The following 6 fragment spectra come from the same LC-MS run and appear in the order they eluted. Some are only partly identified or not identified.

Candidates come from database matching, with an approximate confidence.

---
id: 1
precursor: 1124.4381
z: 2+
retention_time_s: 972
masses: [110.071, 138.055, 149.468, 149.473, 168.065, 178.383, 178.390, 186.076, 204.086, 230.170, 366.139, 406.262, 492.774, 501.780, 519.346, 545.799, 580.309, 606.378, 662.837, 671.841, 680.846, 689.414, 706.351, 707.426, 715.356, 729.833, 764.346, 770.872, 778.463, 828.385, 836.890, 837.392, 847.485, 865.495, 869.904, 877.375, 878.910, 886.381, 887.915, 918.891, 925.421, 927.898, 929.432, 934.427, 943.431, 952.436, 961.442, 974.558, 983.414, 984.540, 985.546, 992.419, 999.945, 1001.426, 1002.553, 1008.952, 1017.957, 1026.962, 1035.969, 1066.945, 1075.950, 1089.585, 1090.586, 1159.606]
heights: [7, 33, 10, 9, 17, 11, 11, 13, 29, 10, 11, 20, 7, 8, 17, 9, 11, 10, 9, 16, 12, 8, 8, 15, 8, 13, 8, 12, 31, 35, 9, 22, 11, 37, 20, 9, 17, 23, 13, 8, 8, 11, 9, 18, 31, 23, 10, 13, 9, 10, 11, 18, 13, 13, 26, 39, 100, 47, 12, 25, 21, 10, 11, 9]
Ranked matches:
  [+304.2071]-TLSTASHSSS[+79.9663]NS[+79.9663]EDTEM (prob. 25%)
  [+304.2071]-TLSTASHSS[+79.9663]SNS[+79.9663]EDTEM (prob. 20%)
  [+304.2071]-TLSTASHSS[+79.9663]S[+79.9663]NSEDTEM (prob. 20%)
  [+304.2071]-TLSTASHSSS[+79.9663]NSEDT[+79.9663]EM (prob. 10%)
Observed mass: 2246.862 Da
Annotated peaks for the leading candidate: b1+ = 406.26 | b2+ = 519.35 | b3+ = 606.38 | b4+ = 707.43 | b5+ = 778.46 | b6+ = 865.50 | b7+ = 1002.55 | b8+ = 1089.59 | b4-H2O+ = 689.41 | b6-H2O+ = 847.49 | b7-H2O+ = 984.54 | a7+ = 974.56 | immonium H = 110.07 | b7-H2O+ iso1 = 985.55 | b8+ iso1 = 1090.59

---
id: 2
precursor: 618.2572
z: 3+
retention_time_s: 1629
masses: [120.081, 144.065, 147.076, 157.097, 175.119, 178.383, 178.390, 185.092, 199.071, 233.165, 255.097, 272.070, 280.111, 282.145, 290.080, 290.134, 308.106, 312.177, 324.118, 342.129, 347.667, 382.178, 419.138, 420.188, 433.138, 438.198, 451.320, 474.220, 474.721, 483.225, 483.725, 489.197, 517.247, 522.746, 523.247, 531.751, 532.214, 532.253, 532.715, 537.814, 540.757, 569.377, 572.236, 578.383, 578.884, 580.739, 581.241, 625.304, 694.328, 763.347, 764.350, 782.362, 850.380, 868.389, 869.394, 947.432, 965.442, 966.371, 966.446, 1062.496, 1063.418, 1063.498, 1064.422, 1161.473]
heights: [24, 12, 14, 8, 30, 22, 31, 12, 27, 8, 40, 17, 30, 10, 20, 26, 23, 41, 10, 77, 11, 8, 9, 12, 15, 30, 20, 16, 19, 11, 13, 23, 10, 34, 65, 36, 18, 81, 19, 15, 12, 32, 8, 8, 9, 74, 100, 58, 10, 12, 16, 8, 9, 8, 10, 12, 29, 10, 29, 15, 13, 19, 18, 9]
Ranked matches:
  [+42.0106]-TEC[+57.0215]FLPPSSS[+79.9663]PSEHR (prob. 98%)
Observed mass: 1851.750 Da; Order not shown by the fragments: E2-C3, F4-L5, S8-S10, P11-E13
Annotated peaks: y1+ = 175.12 | y2+ = 312.18 | y5+ = 625.30 | y8+ = 966.37 | y9+ = 1063.42 | y9++ = 532.21 | y10++ = 580.74 | y12+++ = 474.22 | b1+ = 144.07 | b3+ = 433.14 | y6-H3PO4+ = 694.33 | y6-H3PO4++ = 347.67 | y8-H3PO4+ = 868.39 | y9-H3PO4+ = 965.44 | y9-H3PO4++ = 483.23 | y10-H3PO4+ = 1062.50 | y10-H3PO4++ = 531.75 | b2-H2O+ = 255.10 | internal PPS = 282.15 | immonium F = 120.08 | y9-H3PO4++ iso1 = 483.73 | y9++ iso1 = 532.72 | y10++ iso1 = 581.24 | y9-H3PO4+ iso1 = 966.45 | y10-H3PO4+ iso1 = 1063.50

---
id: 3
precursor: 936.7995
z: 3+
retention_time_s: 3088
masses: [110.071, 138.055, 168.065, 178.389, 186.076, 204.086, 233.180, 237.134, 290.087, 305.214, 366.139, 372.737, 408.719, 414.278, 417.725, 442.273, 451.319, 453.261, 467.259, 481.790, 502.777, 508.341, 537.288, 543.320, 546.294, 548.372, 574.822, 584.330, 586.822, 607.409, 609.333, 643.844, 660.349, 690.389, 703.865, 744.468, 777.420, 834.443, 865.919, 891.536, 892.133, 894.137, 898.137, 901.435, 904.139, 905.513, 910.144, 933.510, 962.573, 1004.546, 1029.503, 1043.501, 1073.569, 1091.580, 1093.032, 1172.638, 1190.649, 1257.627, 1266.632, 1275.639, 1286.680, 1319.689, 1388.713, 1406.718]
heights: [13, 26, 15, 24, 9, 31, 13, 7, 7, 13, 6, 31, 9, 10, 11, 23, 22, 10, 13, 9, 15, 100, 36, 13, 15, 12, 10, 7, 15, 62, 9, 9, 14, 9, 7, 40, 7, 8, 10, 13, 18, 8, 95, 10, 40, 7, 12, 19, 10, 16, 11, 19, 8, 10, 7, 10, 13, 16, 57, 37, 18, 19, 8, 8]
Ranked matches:
  [+304.2071]-HTFSGVASVESSS[+79.9663]GEAFHVGK[+304.2071] (prob. 85%)
  [+304.2071]-HTFSGVASVESS[+79.9663]SGEAFHVGK[+304.2071] (prob. 10%)
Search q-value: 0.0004; Observed mass: 2807.377 Da; Order not shown by the fragments: S12-S13, G14-E15
Annotated peaks for the leading candidate: y1+ = 451.32 | y2+ = 508.34 | y3+ = 607.41 | y4+ = 744.47 | y4++ = 372.74 | y5+ = 891.54 | y6+ = 962.57 | y6++ = 481.79 | y8++ = 574.82 | b1+ = 442.27 | b2+ = 543.32 | b3+ = 690.39 | b4+ = 777.42 | b5+ = 834.44 | b5++ = 417.73 | b6+ = 933.51 | b6++ = 467.26 | b7+ = 1004.55 | b7++ = 502.78 | b8+ = 1091.58 | b8++ = 546.29 | b9+ = 1190.65 | b10+ = 1319.69 | b10++ = 660.35 | b11+ = 1406.72 | b11++ = 703.87 | y9-H3PO4++ = 609.33 | b5-H2O++ = 408.72 | b8-H2O+ = 1073.57 | b8-H2O++ = 537.29 | b9-H2O+ = 1172.64 | b9-H2O++ = 586.82 | b11-H2O+ = 1388.71 | a1+ = 414.28 | a6+ = 905.51 | precursor-H3PO4+++ = 904.14 | internal HV = 237.13 | immonium H = 110.07 | intact tag = 305.21

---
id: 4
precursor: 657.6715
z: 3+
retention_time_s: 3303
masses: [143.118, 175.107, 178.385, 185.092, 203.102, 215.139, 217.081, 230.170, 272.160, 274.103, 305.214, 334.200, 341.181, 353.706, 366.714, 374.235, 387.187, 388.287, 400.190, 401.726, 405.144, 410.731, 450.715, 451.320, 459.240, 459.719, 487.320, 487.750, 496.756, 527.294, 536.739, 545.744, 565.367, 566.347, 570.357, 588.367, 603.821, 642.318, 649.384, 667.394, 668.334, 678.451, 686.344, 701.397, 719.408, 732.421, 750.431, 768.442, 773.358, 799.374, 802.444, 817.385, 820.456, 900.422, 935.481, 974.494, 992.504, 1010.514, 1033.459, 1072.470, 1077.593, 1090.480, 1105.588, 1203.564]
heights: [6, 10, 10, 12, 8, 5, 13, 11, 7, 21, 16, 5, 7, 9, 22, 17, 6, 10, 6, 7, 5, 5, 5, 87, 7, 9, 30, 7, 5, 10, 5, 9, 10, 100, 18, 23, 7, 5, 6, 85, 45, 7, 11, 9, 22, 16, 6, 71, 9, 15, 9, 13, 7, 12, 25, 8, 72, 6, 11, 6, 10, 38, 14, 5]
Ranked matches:
  [+304.2071]-S[+79.9663]ITMTDGLTTDK[+304.2071] (prob. 98%)
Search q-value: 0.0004; Observed mass: 1969.993 Da; Order not shown by the fragments: S1-T3
Annotated peaks: y1+ = 451.32 | y2+ = 566.35 | y3+ = 667.39 | y3++ = 334.20 | y4+ = 768.44 | y7++ = 527.29 | b3+ = 686.34 | b4+ = 817.39 | b6+ = 1033.46 | b7+ = 1090.48 | b8+ = 1203.56 | y3-H2O+ = 649.38 | y4-H2O+ = 750.43 | b2-H3PO4+ = 487.32 | b3-H3PO4+ = 588.37 | b3-H2O+ = 668.33 | b4-H3PO4+ = 719.41 | b4-H2O+ = 799.37 | b5-H3PO4+ = 820.46 | b5-H2O+ = 900.42 | b6-H3PO4+ = 935.48 | b7-H3PO4+ = 992.50 | b7-H2O+ = 1072.47 | b8-H3PO4+ = 1105.59 | internal TT-CO = 175.11 | internal TT-H2O = 185.09 | internal TT = 203.10 | internal IT = 215.14 | internal TD = 217.08 | internal GLT = 272.16 | internal TDG = 274.10 | internal TDGL = 387.19 | internal MTDG = 405.14 | intact tag = 305.21

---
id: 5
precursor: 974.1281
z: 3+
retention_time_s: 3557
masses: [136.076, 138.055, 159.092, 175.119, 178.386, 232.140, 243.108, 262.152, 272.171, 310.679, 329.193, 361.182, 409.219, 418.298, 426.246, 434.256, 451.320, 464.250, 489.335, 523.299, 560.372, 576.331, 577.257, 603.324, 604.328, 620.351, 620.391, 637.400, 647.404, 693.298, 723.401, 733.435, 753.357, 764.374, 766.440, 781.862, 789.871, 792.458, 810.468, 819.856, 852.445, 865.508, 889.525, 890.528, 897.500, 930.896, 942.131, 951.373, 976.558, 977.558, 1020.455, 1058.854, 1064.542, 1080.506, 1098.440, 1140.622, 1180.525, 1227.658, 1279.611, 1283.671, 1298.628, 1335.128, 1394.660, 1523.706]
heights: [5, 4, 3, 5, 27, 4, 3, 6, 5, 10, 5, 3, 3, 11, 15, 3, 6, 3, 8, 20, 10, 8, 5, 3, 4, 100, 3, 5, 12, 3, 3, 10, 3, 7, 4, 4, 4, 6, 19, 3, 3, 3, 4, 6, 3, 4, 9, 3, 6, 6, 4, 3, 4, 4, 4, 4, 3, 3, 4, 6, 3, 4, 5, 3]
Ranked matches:
  [+304.2071]-LAASYSS[+79.9663]DSENQGSYSGVIPPPPGR (prob. 60%)
  [+304.2071]-LAASYSSDS[+79.9663]ENQGSYSGVIPPPPGR (prob. 35%)
Observed mass: 2919.362 Da
Annotated peaks for the leading candidate: y1+ = 175.12 | y2+ = 232.14 | y3+ = 329.19 | y4+ = 426.25 | y5+ = 523.30 | y5++ = 262.15 | y6+ = 620.35 | y6++ = 310.68 | y7+ = 733.44 | y9+ = 889.53 | y10+ = 976.56 | y13+ = 1283.67 | b1+ = 418.30 | b2+ = 489.34 | b3+ = 560.37 | b4+ = 647.40 | b5+ = 810.47 | b6+ = 897.50 | y4-NH3+ = 409.22 | y6-NH3+ = 603.32 | b5-H2O+ = 792.46 | internal NQ = 243.11 | immonium Y = 136.08 | y10+ iso1 = 977.56

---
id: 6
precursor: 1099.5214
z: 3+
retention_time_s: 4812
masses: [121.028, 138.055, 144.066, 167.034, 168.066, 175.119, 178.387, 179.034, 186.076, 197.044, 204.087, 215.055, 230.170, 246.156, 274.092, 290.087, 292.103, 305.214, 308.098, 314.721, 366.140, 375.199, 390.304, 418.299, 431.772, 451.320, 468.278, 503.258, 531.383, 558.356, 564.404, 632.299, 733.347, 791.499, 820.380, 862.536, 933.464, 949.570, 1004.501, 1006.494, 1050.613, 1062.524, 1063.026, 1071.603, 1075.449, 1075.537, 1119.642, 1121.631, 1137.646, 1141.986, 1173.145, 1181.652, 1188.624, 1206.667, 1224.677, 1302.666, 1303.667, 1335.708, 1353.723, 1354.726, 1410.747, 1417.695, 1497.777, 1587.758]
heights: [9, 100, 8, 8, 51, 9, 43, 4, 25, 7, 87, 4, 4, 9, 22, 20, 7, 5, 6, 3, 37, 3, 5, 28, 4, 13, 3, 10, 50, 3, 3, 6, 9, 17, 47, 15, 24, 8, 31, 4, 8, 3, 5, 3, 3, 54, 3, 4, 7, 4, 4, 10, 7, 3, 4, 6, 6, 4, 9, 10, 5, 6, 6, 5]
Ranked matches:
  [+304.2071]-ILPYASTSSEGSNST[+79.9663]DNIAALSTEQEAR (prob. 45%)
  [+304.2071]-ILPYASTSSEGSNS[+79.9663]TDNIAALSTEQEAR (prob. 45%)
Observed mass: 3295.542 Da
Annotated peaks for the leading candidate: y1+ = 175.12 | y2+ = 246.16 | y3+ = 375.20 | y4+ = 503.26 | y5+ = 632.30 | y6+ = 733.35 | y7+ = 820.38 | y8+ = 933.46 | y9+ = 1004.50 | y10+ = 1075.54 | y11+ = 1188.62 | y12+ = 1302.67 | y13+ = 1417.70 | b1+ = 418.30 | b2+ = 531.38 | b4+ = 791.50 | b5+ = 862.54 | b6+ = 949.57 | b7+ = 1050.61 | b8+ = 1137.65 | b9+ = 1224.68 | b10+ = 1353.72 | b11+ = 1410.75 | b12+ = 1497.78 | y15-H3PO4+ = 1587.76 | b8-H2O+ = 1119.64 | b9-H2O+ = 1206.67 | b10-H2O+ = 1335.71 | a1+ = 390.30 | intact tag = 305.21 | y12+ iso1 = 1303.67 | b10+ iso1 = 1354.73

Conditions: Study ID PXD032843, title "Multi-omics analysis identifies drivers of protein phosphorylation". The sample was obtained from Mus musculus. Proteins were cut into peptides with trypsin. Fragmentation used: HCD.